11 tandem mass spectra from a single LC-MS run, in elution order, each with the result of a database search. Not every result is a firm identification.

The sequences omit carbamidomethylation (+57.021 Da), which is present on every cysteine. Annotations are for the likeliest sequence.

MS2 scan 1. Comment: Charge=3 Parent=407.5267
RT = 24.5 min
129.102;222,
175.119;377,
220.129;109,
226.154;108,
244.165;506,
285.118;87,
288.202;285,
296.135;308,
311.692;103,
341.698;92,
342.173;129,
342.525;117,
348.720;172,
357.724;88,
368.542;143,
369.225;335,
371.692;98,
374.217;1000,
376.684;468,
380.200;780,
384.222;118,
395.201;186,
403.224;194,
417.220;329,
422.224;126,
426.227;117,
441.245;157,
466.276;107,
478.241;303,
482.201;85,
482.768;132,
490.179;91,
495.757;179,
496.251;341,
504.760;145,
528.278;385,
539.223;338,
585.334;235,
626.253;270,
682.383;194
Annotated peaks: 244.165 (y2 +PK), 482.201 (y4 +GT[Phospho]), 539.223 (y5 +G), 626.253 (y6 +S), 296.135 (b3 +SAH), 395.201 (b4 +V), 496.251 (b5 +T), 129.102 (y1-H2O), 226.154 (y2-H2O), 384.222 (y4-H3PO4), 441.245 (y5-H3PO4), 528.278 (y6-H3PO4), 482.768 (y10-H3PO4 2+), 478.241 (b5-H2O)
ID: SAHVTVSGGT[Phospho]PK
Confidence in the match: very high
Mods: phosphorylation on T10
Formula: C48H82N15O20P
Calculated mass: 1219.5598 Da
Protein match: Nucleolar and spindle-associated protein 1 (NUSAP1, Q9BXS6)
Residues whose order the peaks leave open: S1-H3, G9-T10, P11-K12

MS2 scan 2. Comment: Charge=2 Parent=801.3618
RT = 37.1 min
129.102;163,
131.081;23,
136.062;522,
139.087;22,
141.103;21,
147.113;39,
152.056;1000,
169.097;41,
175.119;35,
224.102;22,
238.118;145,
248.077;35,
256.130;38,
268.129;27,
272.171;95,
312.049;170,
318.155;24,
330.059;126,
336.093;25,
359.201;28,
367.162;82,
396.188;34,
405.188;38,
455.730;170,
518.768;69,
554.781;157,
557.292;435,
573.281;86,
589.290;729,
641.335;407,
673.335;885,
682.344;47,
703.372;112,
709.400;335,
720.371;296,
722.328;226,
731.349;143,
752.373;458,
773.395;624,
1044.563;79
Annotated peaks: 175.119 (y1 +R), 272.171 (y2 +P), 359.201 (y3 +S), 773.395 (y7), 455.730 (y8 2+ +H), 554.781 (y10 2+ +PT), 722.328 (y13 2+ +PAS[Phospho]), 256.130 (b3 +SAP), 709.400 (y7-CH4SO), 1044.563 (y10-CH4SO), 589.290 (y11-H3PO4 2+), 673.335 (y13-H3PO4 2+), 238.118 (b3-H2O), 396.188 (b5-H3PO4), 731.349 (b8-H3PO4), 573.281 (b12-H3PO4 2+), 131.081 (a2), 752.373 (p-H3PO4 2+), 141.103 (internal-AP-CO), 169.097 (internal-AP), 336.093 (internal-PAS[Phospho])
ID: SAPAS[Phospho]PTHPGLM[Oxidation]SPR
Confidence in the match: very high
Mods: phosphorylation on S5 and oxidation on M12
Formula: C64H105N20O24PS
Calculated mass: 1600.7069 Da
Protein match: Forkhead box protein K1 (FOXK1, P85037)
Residues whose order the peaks leave open: S1-A2, A4-S5, P6-T7, P9-M12

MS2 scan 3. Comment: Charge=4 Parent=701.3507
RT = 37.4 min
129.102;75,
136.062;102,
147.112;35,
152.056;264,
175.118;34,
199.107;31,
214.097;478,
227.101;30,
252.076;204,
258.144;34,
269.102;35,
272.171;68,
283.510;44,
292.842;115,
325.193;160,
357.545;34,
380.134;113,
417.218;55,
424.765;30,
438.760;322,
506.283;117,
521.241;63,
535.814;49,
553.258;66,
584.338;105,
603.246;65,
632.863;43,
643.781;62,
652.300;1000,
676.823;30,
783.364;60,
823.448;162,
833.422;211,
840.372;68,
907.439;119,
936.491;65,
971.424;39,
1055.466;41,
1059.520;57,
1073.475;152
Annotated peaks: 175.118 (y1 +R), 272.171 (y2 +P), 506.283 (y4 +PH), 833.422 (y7 +PTE), 417.218 (y7 2+), 1059.520 (y9 +PE), 438.760 (b8 2+), 292.842 (b8 3+), 325.193 (b9 3+ +P), 535.814 (b10 2+ +P), 357.545 (b10 3+), 584.338 (b11 2+ +P), 632.863 (b12 2+ +P), 823.448 (b16-H3PO4 2+), 936.491 (b18-H3PO4 2+)
ID: RRPGAQPLPPPPPSQS[Phospho]PEPTEPHPR
Confidence in the match: moderate
Could also be: RRPGAQPLPPPPPS[Phospho]QSPEPTEPHPR [very low]
Protein match: Methyl-CpG-binding domain protein 1 (MBD1, Q9UIS9)

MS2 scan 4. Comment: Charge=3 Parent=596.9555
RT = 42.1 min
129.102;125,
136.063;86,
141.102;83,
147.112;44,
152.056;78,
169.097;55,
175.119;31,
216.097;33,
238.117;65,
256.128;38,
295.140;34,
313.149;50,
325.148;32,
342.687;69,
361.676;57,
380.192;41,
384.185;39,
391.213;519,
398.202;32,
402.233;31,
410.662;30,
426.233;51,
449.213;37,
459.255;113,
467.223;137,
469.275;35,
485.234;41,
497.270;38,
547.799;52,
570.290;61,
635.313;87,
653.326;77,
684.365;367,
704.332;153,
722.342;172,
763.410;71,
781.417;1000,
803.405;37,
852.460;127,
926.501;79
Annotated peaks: 147.112 (y1 +K), 402.233 (y4 +PGT), 459.255 (y5 +G), 684.365 (y7 +PQ), 342.687 (y7 2+), 781.417 (y8 +P), 391.213 (y8 2+), 852.460 (y9 +A), 129.102 (y1-H2O), 570.290 (y6-NH3), 763.410 (y8-H2O), 398.202 (b4-H2O), 485.234 (b5-H3PO4), 653.326 (b7-H3PO4), 141.102 (internal-PA-CO), 169.097 (internal-PA), 238.117 (internal-PAS-H2O), 256.128 (internal-PAS), 313.149 (internal-GPGT), 380.192 (internal-PPQG), 426.233 (internal-PASVA)
ID: SSLQS[Phospho]PASVAPPQGPGTK
Confidence in the match: low
Could also be: S[Phospho]SLQSPASVAPPQGPGTK [very low]; SS[Phospho]LQSPASVAPPQGPGTK [very low]
Protein match: Coiled-coil domain-containing protein 88B (CCDC88B, A6NC98)

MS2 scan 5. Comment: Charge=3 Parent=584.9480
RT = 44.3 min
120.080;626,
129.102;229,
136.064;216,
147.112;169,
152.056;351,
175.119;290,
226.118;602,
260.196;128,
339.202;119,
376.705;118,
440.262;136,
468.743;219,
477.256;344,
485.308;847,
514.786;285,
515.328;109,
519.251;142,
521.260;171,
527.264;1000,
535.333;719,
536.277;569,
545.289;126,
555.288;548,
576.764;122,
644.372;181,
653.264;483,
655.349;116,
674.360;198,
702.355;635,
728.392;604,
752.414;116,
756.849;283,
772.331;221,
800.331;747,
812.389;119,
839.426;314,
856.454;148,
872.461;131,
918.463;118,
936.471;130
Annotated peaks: 147.112 (y1 +K), 260.196 (y2 +I), 485.308 (y4 +PQ), 728.392 (y6 +NE), 856.454 (y7 +Q), 477.256 (y8 2+ +P), 653.264 (b5), 800.331 (b6 +F), 129.102 (y1-H2O), 839.426 (y7-NH3), 936.471 (y8-NH3), 468.743 (y8-NH3 2+), 440.262 (b4-H3PO4), 555.288 (b5-H3PO4), 702.355 (b6-H3PO4), 521.260 (b9-H3PO4 2+), 226.118 (internal-PQ), 339.202 (internal-PQI), 120.080 (imm. F)
ID: TRS[Phospho]LDFPQNEPQIK
Confidence in the match: low
Could also be: T[Phospho]RSLDFPQNEPQIK [low]
Protein match: Serum response factor-binding protein 1 (SRFBP1, Q8NEF9)

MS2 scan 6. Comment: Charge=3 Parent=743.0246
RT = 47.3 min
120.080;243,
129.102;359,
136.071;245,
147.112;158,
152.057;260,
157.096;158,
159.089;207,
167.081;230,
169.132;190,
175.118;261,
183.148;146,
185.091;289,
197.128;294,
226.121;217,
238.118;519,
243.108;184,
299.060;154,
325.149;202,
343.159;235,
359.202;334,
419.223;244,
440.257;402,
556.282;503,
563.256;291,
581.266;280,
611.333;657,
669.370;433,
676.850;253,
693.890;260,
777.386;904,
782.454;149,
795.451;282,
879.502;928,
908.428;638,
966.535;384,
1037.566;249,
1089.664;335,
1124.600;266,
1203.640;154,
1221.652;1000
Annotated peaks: 147.112 (y1 +K), 419.223 (y4 +SQG), 556.282 (y5 +H), 669.370 (y6 +L), 782.454 (y7 +I), 879.502 (y8 +P), 440.257 (y8 2+), 966.535 (y9 +S), 1037.566 (y10 +A), 1124.600 (y11 +S), 1221.652 (y12 +P), 611.333 (y12 2+), 676.850 (y13 2+ +M), 129.102 (y1-H2O), 1203.640 (y12-H2O), 238.118 (b3-H3PO4), 581.266 (b6-H3PO4), 777.386 (b8-H3PO4), 908.428 (b9-H3PO4), 157.096 (internal-PS-CO), 167.081 (internal-PS-H2O), 169.132 (internal-PV-CO), 185.091 (internal-PS), 197.128 (internal-PV), 243.108 (internal-NQ), 343.159 (internal-PSAS)
ID: T[Phospho]PGNQTPVMPSASPILHSQGK
Confidence in the match: high
Could also be: TPGNQT[Phospho]PVMPSASPILHSQGK [very low]
Mods: phosphorylation on T1
Formula: C92H152N27O33PS
Calculated mass: 2226.0504 Da
Protein match: Bromodomain adjacent to zinc finger domain protein 2B (BAZ2B, Q9UIF8)
Residues whose order the peaks leave open: T1-V8, S18-G20

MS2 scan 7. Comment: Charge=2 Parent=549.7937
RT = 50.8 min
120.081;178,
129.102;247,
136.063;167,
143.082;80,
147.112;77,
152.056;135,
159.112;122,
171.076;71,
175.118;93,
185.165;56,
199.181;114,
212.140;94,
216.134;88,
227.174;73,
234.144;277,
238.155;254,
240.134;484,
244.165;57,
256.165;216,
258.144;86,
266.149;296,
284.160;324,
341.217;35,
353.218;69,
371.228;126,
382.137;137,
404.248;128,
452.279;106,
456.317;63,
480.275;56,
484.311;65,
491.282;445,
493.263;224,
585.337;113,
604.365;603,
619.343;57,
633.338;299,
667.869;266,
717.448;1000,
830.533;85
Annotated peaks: 147.112 (y1 +K), 234.144 (y2 +S), 404.248 (y4 +GI), 491.282 (y5 +S), 604.365 (y6 +I), 717.448 (y7 +I), 830.533 (y8 +I), 382.137 (b3 +S[Phospho]TI), 129.102 (y1-H2O), 216.134 (y2-H2O), 171.076 (b2-H3PO4), 284.160 (b3-H3PO4), 199.181 (internal-II-CO), 227.174 (internal-II), 240.134 (internal-ISG-H2O), 258.144 (internal-ISG), 371.228 (internal-IISG)
ID: S[Phospho]TIIISGISK
Confidence in the match: low
Could also be: ST[Phospho]IIISGISK [low]
Protein match: C2 domain-containing protein 2 (C2CD2, Q9Y426)

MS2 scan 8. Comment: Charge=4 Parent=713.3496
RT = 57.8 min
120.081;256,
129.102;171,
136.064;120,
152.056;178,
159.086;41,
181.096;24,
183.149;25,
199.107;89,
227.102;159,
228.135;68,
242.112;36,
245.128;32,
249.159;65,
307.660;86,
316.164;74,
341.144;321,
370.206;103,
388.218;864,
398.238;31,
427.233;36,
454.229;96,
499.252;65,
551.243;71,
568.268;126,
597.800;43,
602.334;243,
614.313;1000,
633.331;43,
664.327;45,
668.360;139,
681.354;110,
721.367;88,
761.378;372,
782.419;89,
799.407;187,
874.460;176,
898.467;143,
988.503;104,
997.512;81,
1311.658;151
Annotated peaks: 388.218 (y4), 614.313 (y6 +PE), 307.660 (y6 2+), 761.378 (y7 +F), 874.460 (y8 +L), 988.503 (y9 +N), 721.367 (y13 2+), 602.334 (b6), 129.102 (y1-H2O), 370.206 (y4-H2O), 499.252 (y5-H2O), 664.327 (y12-NH3 2+), 782.419 (b8-H3PO4), 427.233 (b9-H3PO4 2+), 997.512 (b11-H3PO4), 1311.658 (b15-H3PO4), 199.107 (internal-PE-CO), 227.102 (internal-PE), 228.135 (internal-NL), 242.112 (internal-PGS), 245.128 (internal-FP), 341.144 (internal-PEN), 454.229 (internal-PENL), 568.268 (internal-PENLN), 681.354 (internal-PENLNL), 120.081 (imm. F)
ID: KVVGSMPT[Phospho]AGSAGSVPENLNLFPEPGSK
Confidence in the match: low
Could also be: KVVGSMPTAGSAGS[Phospho]VPENLNLFPEPGSK [very low]; KVVGSMPTAGS[Phospho]AGSVPENLNLFPEPGSK [very low]
Protein match: Stromal membrane-associated protein 2 (SMAP2, Q8WU79)

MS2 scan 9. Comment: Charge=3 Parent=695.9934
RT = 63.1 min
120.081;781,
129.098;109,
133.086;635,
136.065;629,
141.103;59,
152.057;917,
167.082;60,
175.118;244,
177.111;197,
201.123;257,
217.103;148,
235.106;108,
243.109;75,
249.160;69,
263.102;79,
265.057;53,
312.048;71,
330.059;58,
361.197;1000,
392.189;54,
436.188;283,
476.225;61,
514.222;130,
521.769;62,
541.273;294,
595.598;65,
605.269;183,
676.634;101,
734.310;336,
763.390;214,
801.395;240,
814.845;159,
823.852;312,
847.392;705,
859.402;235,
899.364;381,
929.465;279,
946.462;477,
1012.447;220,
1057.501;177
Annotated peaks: 175.118 (y1 +R), 361.197 (y2 +W), 476.225 (y3 +D), 605.269 (y4 +E), 734.310 (y5 +E), 847.392 (y6 +L), 946.462 (y7 +V), 899.364 (b7), 1012.447 (b8 +I), 1057.501 (y8-NH3), 541.273 (b5-H3PO4), 801.395 (b7-H3PO4), 521.769 (b9-H3PO4 2+), 201.123 (a2), 265.057 (internal-S[Phospho]P)
ID: LDRSS[Phospho]PYIQVLEEDWR
Confidence in the match: moderate
Could also be: LDRS[Phospho]SPYIQVLEEDWR [very low]
Protein match: Caspase recruitment domain-containing protein 9 (CARD9, Q9H257)

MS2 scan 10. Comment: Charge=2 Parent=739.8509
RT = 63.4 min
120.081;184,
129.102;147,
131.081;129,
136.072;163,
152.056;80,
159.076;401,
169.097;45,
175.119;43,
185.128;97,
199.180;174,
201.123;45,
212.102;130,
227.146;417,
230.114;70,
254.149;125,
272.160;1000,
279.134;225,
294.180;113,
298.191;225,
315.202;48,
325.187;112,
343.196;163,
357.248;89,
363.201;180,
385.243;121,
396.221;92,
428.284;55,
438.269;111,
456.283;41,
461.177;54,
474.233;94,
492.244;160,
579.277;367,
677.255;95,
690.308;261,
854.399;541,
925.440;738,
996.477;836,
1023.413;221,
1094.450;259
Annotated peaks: 294.180 (y2 +FK), 461.177 (y3 +S[Phospho]), 677.255 (y5 +SE), 1023.413 (y8 +AFQ), 1094.450 (y9 +A), 159.076 (b2 +SA), 272.160 (b3 +L), 385.243 (b4 +L), 456.283 (b5 +A), 129.102 (y1-H2O), 363.201 (y3-H3PO4), 492.244 (y4-H3PO4), 579.277 (y5-H3PO4), 854.399 (y7-H3PO4), 925.440 (y8-H3PO4), 996.477 (y9-H3PO4), 254.149 (b3-H2O), 438.269 (b5-H2O), 131.081 (a2), 357.248 (a4), 428.284 (a5), 185.128 (internal-AL), 120.081 (imm. F)
ID: SALLAAFQSES[Phospho]FK
Confidence in the match: very high
Mods: phosphorylation on S11
Formula: C64H100N15O23P
Calculated mass: 1477.6854 Da
Protein match: Protein DOP1B (DOP1B, Q9Y3R5)
Residues whose order the peaks leave open: S1-A2, A6-Q8, S9-E10, F12-K13

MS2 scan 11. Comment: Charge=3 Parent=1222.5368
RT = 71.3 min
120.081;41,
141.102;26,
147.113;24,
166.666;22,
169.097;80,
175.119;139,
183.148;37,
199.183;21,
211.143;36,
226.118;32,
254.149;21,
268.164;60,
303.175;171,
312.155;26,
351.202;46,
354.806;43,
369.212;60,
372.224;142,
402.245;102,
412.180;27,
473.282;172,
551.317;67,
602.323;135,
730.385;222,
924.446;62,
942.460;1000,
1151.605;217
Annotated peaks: 175.119 (y1 +R), 303.175 (y2 +Q), 402.245 (y3 +V), 473.282 (y4 +A), 602.323 (y5 +E), 730.385 (y6 +Q), 942.460 (y8 +PD), 551.317 (b6), 1151.605 (b12), 924.446 (y8-H2O), 141.102 (internal-PA-CO), 169.097 (internal-PA), 183.148 (internal-PL-CO), 211.143 (internal-PL), 268.164 (internal-PAV), 312.155 (internal-PVD), 369.212 (internal-TPAV)
ID: GPSPLVTMTPAVPAVT[Phospho]PVDEESS[Phospho]DGEPDQEAVQR
Confidence in the match: low
Could also be: GPSPLVTMTPAVPAVT[Phospho]PVDEES[Phospho]SDGEPDQEAVQR [very low]; GPSPLVTMTPAVPAVTPVDEES[Phospho]S[Phospho]DGEPDQEAVQR [very low]

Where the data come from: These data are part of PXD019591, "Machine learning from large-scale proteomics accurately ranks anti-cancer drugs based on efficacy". organism=Homo sapiens. Recorded for this sample: material: cancer cell line. Peptides were generated by digestion with trypsin. Instrument of acquisition: Q Exactive Plus.